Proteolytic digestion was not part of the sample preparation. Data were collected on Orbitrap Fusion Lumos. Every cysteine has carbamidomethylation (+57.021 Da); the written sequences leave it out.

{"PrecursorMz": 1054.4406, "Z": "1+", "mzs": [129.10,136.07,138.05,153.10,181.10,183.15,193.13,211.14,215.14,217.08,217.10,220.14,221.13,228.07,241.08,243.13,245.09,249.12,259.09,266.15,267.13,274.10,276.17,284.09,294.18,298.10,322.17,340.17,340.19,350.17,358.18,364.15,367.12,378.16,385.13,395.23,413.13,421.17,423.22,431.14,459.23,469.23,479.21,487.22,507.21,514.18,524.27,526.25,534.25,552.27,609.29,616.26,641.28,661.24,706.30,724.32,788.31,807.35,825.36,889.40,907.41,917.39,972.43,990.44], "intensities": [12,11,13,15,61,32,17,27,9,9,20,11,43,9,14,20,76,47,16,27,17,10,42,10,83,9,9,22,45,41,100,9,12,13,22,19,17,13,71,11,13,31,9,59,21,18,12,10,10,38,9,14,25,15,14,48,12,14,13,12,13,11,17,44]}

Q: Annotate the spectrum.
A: b2-CH4SO (181.10); a2 (217.10); b2 (245.09); y2-H2O (249.12); y2 (267.13); GDT internal (274.10); b3-CH4SO (294.18); PLE-H2O internal (322.17); PLE internal (340.19); b3 (358.18); y3-H2O (364.15); y4-H2O (421.17); b4-CH4SO (423.22); EEGD internal (431.14); a4 (459.23); PLEE internal (469.23); b4 (487.22); PLEEG internal (526.25); b5-CH4SO (552.27); b6-CH4SO (609.29); b5 (616.26); PLEEGD internal (641.28); b7-CH4SO (724.32); b7 (788.31); b8-CH4SO (825.36); y8-H2O (889.40); y8 (907.41); parent-CH4SO (990.44)

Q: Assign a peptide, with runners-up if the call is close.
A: {"M(ox)PLEEGDTF": 0.99}

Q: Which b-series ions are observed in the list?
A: b2, b3, b4, b5 and b7.

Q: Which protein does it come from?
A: Splicing factor 3B subunit 3 (SF3B3, Q15393, Homo sapiens), residues 377 to 385.

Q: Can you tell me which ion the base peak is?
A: The annotation at m/z 358.18 is b3, which stands for the first 3 residues (MPL), charge 1+.

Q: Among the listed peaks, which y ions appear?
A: y2 and y8.